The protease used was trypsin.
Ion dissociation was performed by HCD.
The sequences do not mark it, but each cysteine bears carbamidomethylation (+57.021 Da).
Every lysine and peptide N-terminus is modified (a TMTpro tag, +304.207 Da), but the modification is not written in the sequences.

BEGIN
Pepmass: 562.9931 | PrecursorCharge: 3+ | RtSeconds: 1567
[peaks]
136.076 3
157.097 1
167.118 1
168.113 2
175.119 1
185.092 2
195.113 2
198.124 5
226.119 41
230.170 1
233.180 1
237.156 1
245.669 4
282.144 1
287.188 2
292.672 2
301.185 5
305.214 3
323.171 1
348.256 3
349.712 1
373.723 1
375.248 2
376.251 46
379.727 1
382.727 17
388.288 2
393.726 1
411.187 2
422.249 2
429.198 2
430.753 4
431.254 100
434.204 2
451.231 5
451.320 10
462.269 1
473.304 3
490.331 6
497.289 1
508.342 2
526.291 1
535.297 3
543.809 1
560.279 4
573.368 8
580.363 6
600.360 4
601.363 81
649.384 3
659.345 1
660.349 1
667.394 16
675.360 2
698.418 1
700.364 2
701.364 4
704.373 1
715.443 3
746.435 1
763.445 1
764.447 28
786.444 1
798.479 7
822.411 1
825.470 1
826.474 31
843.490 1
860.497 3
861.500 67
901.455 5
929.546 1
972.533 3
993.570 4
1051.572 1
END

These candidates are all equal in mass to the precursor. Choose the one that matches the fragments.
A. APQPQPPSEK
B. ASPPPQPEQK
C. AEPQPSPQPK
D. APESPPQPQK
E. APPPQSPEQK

A, namely APQPQPPSEK. The counts of b and y ions that match are 13 for A, 2 for B, 2 for C, 4 for D and 3 for E.

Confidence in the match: very strong
Annotation: 157.097 internal PS-CO, 167.118 internal PP-CO, 185.092 internal PS, 195.113 internal PP, 198.124 internal PQ-CO, 226.119 internal PQ, 282.144 internal PPS, 305.214 whole tag, 323.171 internal PQP, 348.256 a1, 373.723 y4-H2O^2, 376.251 b1, 382.727 y4^2, 411.187 internal PPSE, 422.249 y5-H2O^2, 431.254 y5^2, 451.231 internal PQPQ, 451.320 y1, 473.304 b2, 535.297 y7-NH3^2, 543.809 y7^2, 573.368 a3, 580.363 y2, 601.363 b3, 649.384 y3-H2O, 667.394 y3, 698.418 b4, 746.435 y4-H2O, 764.447 y4, 798.479 a5, 826.474 b5, 843.490 y5-H2O, 861.500 y5, 972.533 y6-NH3